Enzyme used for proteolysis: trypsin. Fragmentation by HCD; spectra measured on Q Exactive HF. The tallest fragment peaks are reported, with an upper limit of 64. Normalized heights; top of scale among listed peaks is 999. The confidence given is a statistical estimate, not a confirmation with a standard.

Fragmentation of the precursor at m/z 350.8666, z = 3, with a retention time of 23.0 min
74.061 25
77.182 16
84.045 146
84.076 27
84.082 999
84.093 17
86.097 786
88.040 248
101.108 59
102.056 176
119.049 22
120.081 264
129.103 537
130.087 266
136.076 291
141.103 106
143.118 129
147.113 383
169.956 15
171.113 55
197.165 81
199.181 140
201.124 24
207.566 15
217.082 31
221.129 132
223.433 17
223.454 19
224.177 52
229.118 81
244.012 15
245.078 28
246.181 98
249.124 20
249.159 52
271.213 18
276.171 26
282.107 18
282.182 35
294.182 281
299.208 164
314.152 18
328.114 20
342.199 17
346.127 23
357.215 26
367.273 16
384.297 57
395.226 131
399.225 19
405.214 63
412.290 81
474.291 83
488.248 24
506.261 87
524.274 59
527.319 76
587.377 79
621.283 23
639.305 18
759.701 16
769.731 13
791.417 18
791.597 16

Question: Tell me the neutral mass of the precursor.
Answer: 1049.578 Da, the result of (m/z minus 1.00728) times 3.

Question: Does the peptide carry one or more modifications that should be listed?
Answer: Negative.

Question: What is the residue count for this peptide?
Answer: The peptide has 9 residues.

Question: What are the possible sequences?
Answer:
  KLGLDETFK (firm, 99%)

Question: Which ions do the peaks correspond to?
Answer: 84.082 = immonium K-NH3; 86.097 = immonium L/I; 129.103 = y1-H2O; 147.113 = y1; 294.182 = y2; 130.087 = y1-NH3; 120.081 = immonium F; 88.040 = immonium D; 102.056 = immonium E; 299.208 = b3; 84.045 = immonium E-H2O; 221.129 = int(TF-CO); 395.226 = y3; 143.118 = int(LG-CO); 141.103 = b3-H2O(2+); 506.261 = y4-H2O; 412.290 = b4; 229.118 = int(LD); 527.319 = b5; 524.274 = y4; 101.108 = a1; 384.297 = a4; 171.113 = int(LG); 224.177 = b2-H2O; 282.182 = b3-NH3; 217.082 = int(DE-CO); 245.078 = int(DE); 276.171 = y2-H2O; 74.061 = y1(2+); 201.124 = int(LD-CO); 621.283 = y5-H2O; 346.127 = int(DET); 249.124 = int(TF); 328.114 = int(DET-H2O); 399.225 = int(LGLD); 271.213 = a3; 639.305 = y5

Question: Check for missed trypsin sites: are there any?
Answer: The count is 1, after K1.

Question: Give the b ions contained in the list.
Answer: b3, b4 and b5.